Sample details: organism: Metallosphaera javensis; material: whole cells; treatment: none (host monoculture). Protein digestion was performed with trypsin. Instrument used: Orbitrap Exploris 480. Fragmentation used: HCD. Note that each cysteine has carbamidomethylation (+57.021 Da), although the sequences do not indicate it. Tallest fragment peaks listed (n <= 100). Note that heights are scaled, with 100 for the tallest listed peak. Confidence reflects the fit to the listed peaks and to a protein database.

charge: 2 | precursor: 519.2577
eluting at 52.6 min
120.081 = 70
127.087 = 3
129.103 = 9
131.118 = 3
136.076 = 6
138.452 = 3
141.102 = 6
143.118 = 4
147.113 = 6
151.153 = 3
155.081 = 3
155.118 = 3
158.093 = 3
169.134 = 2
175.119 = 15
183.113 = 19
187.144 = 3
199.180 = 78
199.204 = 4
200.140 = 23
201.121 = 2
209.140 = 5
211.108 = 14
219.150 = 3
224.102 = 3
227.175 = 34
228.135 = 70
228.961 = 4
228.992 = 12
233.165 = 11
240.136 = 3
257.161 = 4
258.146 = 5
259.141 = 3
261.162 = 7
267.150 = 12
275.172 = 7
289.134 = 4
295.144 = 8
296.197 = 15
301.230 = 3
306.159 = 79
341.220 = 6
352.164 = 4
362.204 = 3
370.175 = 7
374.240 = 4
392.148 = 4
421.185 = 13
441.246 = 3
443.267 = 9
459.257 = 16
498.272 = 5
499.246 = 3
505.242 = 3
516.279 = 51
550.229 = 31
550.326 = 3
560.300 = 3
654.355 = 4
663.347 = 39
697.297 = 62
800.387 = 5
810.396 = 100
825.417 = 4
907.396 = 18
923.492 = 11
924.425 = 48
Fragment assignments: 120.081 (immonium F); 158.093 (y1-NH3); 175.119 (y1); 200.140 (a2); 211.108 (b2-NH3); 228.135 (b2); 233.165 (internal LF-CO); 261.162 (internal LF); 289.134 (y2-NH3); 306.159 (y2); 341.220 (b3); 392.148 (internal FED); 421.185 (y3); 550.229 (y4); 697.297 (y5); 907.396 (y7-NH3); 924.425 (y7)
Rank 1: INLFEDMR
Match probability: 99%
Modified residues: none
Monoisotopic mass: 1036.5012 Da
Share of listed intensity explained: 46%
Bond coverage: 7 of 7
Order not fixed by the main ion series: none
Probably mixed in: LLFFGPSQK (2+), giving 147.113 (y1); 227.175 (b2); 275.172 (y2); 362.204 (y3); 459.257 (y4); 516.279 (y5); 663.347 (y6)